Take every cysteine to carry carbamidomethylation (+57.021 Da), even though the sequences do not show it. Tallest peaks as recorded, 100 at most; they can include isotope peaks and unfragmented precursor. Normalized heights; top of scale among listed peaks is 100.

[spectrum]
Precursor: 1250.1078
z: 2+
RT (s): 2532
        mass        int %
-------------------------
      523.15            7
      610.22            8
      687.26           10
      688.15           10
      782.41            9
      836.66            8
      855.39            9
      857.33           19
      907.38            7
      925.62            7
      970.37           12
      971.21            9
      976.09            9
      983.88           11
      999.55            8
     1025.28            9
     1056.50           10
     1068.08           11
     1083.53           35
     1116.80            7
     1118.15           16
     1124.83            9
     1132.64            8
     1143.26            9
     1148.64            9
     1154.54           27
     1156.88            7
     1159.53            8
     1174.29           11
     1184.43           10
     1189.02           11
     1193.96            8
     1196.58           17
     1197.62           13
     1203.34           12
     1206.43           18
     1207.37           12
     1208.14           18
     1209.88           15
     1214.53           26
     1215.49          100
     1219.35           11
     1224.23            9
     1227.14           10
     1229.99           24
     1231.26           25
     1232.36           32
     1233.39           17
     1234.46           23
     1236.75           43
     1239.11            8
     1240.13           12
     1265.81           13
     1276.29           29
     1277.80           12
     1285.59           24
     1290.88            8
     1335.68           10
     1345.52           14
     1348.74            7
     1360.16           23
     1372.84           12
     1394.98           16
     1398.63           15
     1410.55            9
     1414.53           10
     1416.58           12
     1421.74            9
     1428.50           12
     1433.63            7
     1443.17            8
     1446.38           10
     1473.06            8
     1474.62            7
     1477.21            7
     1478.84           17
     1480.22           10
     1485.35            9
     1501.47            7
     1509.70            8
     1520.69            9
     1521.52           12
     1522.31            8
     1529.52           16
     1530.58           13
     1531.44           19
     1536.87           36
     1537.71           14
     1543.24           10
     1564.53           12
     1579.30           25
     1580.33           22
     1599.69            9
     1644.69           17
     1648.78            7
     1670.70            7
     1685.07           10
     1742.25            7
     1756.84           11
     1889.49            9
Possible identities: {"SAESALLAGAETLMALDSSANAYSR": "high"}
Mods: none | Theoretical neutral mass: 2498.1959 Da | Matched intensity: 18% | Backbone bonds with an ion: 8 of 24 | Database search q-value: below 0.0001 | Order not fixed by the main ion series: S1-A8, G9-T12, S18-A20, N21-R25
Assignments: 610.22 is y5 | 782.41 is b9-18 | 855.39 is y8 | 970.37 is y9 | 971.21 is y9 iso1 | 1083.53 is y10 | 1154.54 is y11 | 1196.58 is b13-18 | 1197.62 is b13-18 iso1 | 1214.53 is b13 | 1285.59 is y12 | 1345.52 is b14 | 1398.63 is y13 | 1416.58 is b15 | 1644.69 is b17 | 1756.84 is y17

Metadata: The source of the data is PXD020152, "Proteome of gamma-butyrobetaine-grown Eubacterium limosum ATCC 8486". Sampled organism(s): Eubacterium limosum. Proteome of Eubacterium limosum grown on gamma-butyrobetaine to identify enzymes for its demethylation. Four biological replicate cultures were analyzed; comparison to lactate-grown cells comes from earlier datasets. Sample conditions: strain: ATCC 8486; genome: CP019962.1; material: cells; treatment: gamma-butyrobetaine as growth substrate; dose: 50 mM; medium: defined anaerobic low salt medium. Peptides were produced with trypsin as the protease. Instrument | Orbitrap Fusion. Fragment m/z values are accurate only to about 0.5.